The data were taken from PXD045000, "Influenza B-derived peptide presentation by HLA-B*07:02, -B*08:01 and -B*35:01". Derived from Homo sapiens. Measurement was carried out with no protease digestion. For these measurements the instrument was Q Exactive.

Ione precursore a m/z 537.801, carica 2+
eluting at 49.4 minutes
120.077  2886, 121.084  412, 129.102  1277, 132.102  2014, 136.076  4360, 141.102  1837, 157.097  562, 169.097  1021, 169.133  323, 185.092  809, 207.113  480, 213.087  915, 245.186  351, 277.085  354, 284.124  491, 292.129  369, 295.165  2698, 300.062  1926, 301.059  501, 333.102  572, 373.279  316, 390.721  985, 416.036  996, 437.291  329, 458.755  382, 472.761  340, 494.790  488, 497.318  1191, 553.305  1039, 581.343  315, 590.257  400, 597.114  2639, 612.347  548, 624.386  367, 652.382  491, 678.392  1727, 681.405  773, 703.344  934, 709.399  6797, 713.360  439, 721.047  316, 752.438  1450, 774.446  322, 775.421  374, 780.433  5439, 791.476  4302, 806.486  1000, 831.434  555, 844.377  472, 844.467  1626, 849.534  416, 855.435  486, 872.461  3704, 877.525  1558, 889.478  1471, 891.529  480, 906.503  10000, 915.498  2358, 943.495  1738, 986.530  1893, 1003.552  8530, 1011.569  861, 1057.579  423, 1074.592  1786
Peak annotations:
y1	132.102
y2	295.165
y5	678.392
y6	791.476
y7	906.503
y8	1003.552
b2	169.097
b3	284.124
b5	553.305
b6	652.382
b7	780.433
b7++	390.721
b8	943.495
y6-NH3	774.446
y7-NH3	889.478
y8-NH3	986.530
a2	141.102
a6	624.386
a7	752.438
a8	915.498
parent	1074.592
int(PD-CO)	185.092
int(PD)	213.087
int(QY)	292.129
int(LRVQ)	497.318
int(PDLRV)	581.343
int(PDLRVQ)	709.399
immonium Y	136.076
Best hit: APDLRVQYL
Confidence: almost certain, 99%
Calculated mass: 1073.5869 Da
Explained intensity: 69%
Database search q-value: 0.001
Measured neutral mass: 1073.587 Da
Residues whose order the peaks leave open: none